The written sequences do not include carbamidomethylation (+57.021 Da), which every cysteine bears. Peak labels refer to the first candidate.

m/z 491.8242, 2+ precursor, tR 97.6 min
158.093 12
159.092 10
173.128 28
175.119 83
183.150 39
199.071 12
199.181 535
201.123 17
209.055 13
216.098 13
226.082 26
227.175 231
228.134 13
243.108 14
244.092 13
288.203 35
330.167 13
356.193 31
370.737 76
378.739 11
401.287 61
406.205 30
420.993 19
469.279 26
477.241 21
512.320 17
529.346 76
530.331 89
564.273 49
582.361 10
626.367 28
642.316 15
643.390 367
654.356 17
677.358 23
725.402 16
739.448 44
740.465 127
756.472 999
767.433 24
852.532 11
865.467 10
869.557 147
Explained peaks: {"y1 +R": 175.119, "y2 +I": 288.203, "y3 +L": 401.287, "y4 +Q": 529.346, "y5 +N": 643.390, "y6 +I": 756.472, "y6++": 378.739, "y7 +I": 869.557, "b2 +II": 227.175, "b5 +INQ": 582.361, "y1-NH3": 158.093, "y4-NH3": 512.320, "y5-NH3": 626.367, "y6-NH3": 739.448, "y7-NH3": 852.532, "a2": 199.181, "internal IN": 228.134, "internal NQ": 243.108, "internal INQ": 356.193, "internal IINQ": 469.279}
Best hit: IIINQLIR (confidence 0.99)
Modifications: none; Formula: C45H83N13O11; Precursor error: +0.4 ppm; Bond coverage: 7 of 7; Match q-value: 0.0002; Source protein: DNA-directed RNA polymerase subunit beta (rpoB, O67762); Protein's organism: Aquifex aeolicus; Neutral mass: 981.634 Da; Residues the ladder does not order: none
Looks chimeric with: TVEVAEGILSAGSSR, 3+, precursor 492.60. Ions: b2 201.123, b3 330.167, y4 406.205, y5 477.241, y6 564.273, y7 677.358

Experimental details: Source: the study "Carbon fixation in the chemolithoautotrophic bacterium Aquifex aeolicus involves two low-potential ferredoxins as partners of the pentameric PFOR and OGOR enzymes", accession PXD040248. Organism: Aquifex aeolicus. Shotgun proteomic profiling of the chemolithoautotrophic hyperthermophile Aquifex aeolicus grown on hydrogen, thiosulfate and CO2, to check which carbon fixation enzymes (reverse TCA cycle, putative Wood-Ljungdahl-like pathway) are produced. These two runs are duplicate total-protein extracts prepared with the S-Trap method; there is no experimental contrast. The sample: strain: VF5; material: cells; medium: SME mineral medium with H2/CO2 and thiosulfate; time: late exponential phase; extract: soluble fraction. The proteins were cleaved with trypsin. These are HCD spectra acquired on Q Exactive.